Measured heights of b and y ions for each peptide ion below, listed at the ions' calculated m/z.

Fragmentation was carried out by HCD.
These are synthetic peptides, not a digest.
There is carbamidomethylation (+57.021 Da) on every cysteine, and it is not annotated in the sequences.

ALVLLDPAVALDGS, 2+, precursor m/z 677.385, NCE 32
106.050|17% <y1>
185.128|53% <b2>
278.098|66% <y3>
284.197|100% <b3>
391.182|35% <y4>
397.281|41% <b4>
510.365|18% <b5>
729.378|27% <y8>
793.482|29% <b8>

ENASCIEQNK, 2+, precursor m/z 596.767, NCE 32
147.113|11% <y1>
244.093|44% <b2>
261.156|43% <y2>
315.130|13% <b3>
389.214|34% <y3>
396.189|11% <y6^2>
402.162|3% <b4>
439.705|5% <y7^2>
518.257|77% <y4>
631.341|71% <y5>
675.277|3% <b6>
791.372|70% <y6>
804.319|1% <b7>
878.404|100% <y7>
949.441|54% <y8>
1063.484|3% <y9>

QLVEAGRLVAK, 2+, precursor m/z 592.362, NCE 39
147.113|30% <y1>
218.150|27% <y2>
242.150|23% <b2>
317.218|6% <y3>
341.218|9% <b3>
519.309|5% <b10^2>
643.425|19% <y6>
714.462|49% <y7>
754.421|4% <b7>
843.505|80% <y8>
942.573|100% <y9>
1055.657|13% <y10>

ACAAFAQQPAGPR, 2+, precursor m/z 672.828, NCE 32
175.119|21% <y1>
232.075|59% <b2>
272.172|11% <y2>
303.112|100% <b3>
329.193|13% <y3>
374.149|37% <b4>
400.230|5% <y4>
497.283|81% <y5>
521.218|14% <b5>
625.342|33% <y6>
753.400|54% <y7>
824.437|99% <y8>
971.506|91% <y9>
1042.543|49% <y10>
1113.580|61% <y11>

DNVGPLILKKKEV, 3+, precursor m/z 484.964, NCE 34
118.086|31% <y1>
230.077|84% <b2>
247.129|3% <y2>
329.146|4% <b3>
372.753|4% <y6^2>
375.224|11% <y3>
386.167|2% <b4>
429.295|6% <y7^2>
503.319|11% <y4>
534.363|53% <y9^2>
562.874|100% <y10^2>
612.408|27% <y11^2>
631.414|13% <y5>
744.498|18% <y6>
857.582|15% <y7>
970.666|5% <y8>

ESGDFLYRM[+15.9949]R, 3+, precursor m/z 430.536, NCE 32
175.119|31% <y1>
217.082|2% <b2>
239.631|3% <y3^2>
321.163|27% <y4^2>
322.154|3% <y2>
377.705|37% <y5^2>
451.239|99% <y6^2>
478.255|2% <y3>
508.753|42% <y7^2>
537.263|100% <y8^2>
580.779|23% <y9^2>
641.319|1% <y4>

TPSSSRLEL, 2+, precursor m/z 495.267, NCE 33
132.102|4% <y1>
199.108|14% <b2>
261.145|1% <y2>
286.140|2% <b3>
308.656|1% <b6^2>
365.198|1% <b7^2>
373.172|1% <b4>
374.229|1% <y3>
396.217|1% <y7^2>
429.719|4% <b8^2>
444.743|55% <y8^2>
530.330|2% <y4>
616.305|1% <b6>
617.362|10% <y5>
704.394|33% <y6>
729.389|1% <b7>
791.426|100% <y7>
858.432|2% <b8>
888.479|16% <y8>

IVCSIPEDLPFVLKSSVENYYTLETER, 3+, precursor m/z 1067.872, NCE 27
175.119|3% <y1>
213.160|7% <b2>
373.190|11% <b3>
405.209|3% <y3>
456.227|4% <y7^2>
460.222|11% <b4>
534.252|1% <y4>
573.307|4% <b5>
647.336|1% <y5>
748.384|2% <y6>
752.352|1% <y12^2>
799.402|2% <b7>
859.915|2% <y14^2>
911.447|4% <y7>
916.457|1% <y15^2>
965.991|1% <y16^2>
1074.510|1% <y8>
1088.052|11% <y18^2>
1144.594|7% <y19^2>
1146.085|1% <b20^2>
1188.553|3% <y9>
1202.108|2% <y20^2>
1266.629|1% <y21^2>
1315.155|100% <y22^2>
1317.596|4% <y10>
1371.697|3% <y23^2>
1415.213|5% <y24^2>
1495.229|4% <y25^2>
1503.696|3% <y12>
1544.763|1% <y26^2>
1590.728|6% <y13>
1718.823|3% <y14>
1831.907|3% <y15>
1930.976|1% <y16>

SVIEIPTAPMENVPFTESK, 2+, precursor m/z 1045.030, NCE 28
147.113|2% <y1>
187.108|10% <b2>
234.145|4% <y2>
300.192|21% <b3>
363.187|1% <y3>
429.234|100% <b4>
464.235|3% <y4>
542.318|22% <b5>
611.304|1% <y5>
639.805|3% <y11^2>
675.324|1% <y12^2>
708.356|40% <y6>
774.374|27% <y14^2>
807.425|3% <y7>
811.456|10% <b8>
830.916|6% <y15^2>
921.468|3% <y8>
1050.510|1% <y9>
1278.604|36% <y11>
1349.641|5% <y12>
1381.703|1% <b13>
1450.688|1% <y13>
1547.741|49% <y14>

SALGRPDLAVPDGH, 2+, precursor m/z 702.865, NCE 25
156.077|19% <y1>
159.076|2% <b2>
213.098|23% <y2>
328.125|2% <y3>
425.178|98% <y4>
485.283|4% <b5>
524.246|5% <y5>
697.363|7% <b7>
708.367|4% <y7>
810.447|3% <b8>
881.484|12% <b9>
920.447|3% <y9>
980.552|100% <b10>
1192.632|15% <b12>
1249.654|18% <b13>

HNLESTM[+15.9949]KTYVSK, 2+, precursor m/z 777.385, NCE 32
147.113|12% <y1>
234.145|48% <y2>
252.109|100% <b2>
333.213|20% <y3>
365.193|25% <b3>
494.236|22% <b4>
496.277|12% <y4>
597.324|8% <y5>
708.856|11% <y12^2>
725.419|8% <y6>
1060.534|10% <y9>
1189.577|10% <y10>
1302.661|18% <y11>
1416.704|8% <y12>

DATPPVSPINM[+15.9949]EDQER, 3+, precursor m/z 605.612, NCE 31
175.119|36% <y1>
187.071|8% <b2>
288.119|4% <b3>
304.162|13% <y2>
412.166|13% <y6^2>
432.220|38% <y3>
469.188|27% <y7^2>
525.730|3% <y8^2>
547.247|81% <y4>
574.256|31% <y9^2>
617.772|5% <y10^2>
676.290|87% <y5>
823.325|41% <y6>
937.368|100% <y7>
1050.452|8% <y8>